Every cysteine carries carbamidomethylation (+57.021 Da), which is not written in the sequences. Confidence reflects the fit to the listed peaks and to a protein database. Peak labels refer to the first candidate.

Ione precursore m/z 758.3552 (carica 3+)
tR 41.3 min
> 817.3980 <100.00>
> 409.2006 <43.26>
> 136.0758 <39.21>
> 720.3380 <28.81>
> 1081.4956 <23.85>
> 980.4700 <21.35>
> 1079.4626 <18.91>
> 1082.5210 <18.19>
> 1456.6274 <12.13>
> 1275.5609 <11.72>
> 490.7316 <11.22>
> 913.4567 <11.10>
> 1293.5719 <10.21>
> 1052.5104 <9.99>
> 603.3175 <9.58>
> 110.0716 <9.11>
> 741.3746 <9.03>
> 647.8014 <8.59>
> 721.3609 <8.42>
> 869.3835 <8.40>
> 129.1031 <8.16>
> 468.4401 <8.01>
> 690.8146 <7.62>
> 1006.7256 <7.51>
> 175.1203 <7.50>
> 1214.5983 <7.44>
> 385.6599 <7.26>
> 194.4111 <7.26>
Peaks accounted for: 136.0758 is Y immonium; 175.1203 is y1+; 409.2006 is y7++; 490.7316 is y8++; 603.3175 is b5+; 720.3380 is y6+; 817.3980 is y7+; 980.4700 is y8+; 1079.4626 is b10+; 1081.4956 is y9+; 1275.5609 is b12-H2O+; 1293.5719 is b12+; 1456.6274 is b13+
First choice: SRYPVCGSN(+0.98)GITYPSGCQLR
Estimated confidence: strong
Modified residues: deamidation on N9 | Elemental formula: C95H149N29O32S2 | Error: +3.2 ppm | Bonds covered: 7 of 19 | Source protein: Insulin-like growth factor-binding protein 7 (Igfbp7, Q61581) | Residues: 114-133 | Precursor neutral mass: 2272.044 Da | Residues the ladder does not order: S1-V5, C6-G10, S15-L19

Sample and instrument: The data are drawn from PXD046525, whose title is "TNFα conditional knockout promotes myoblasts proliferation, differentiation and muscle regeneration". The analysed material came from Mus musculus. Experimental condition: material: primary myoblasts; genotype: floxed control (Tnf flox); time: 2 days differentiation; extract: cytoplasmic protein fraction. The proteins were cleaved with trypsin. Setup: Orbitrap Exploris 480, HCD.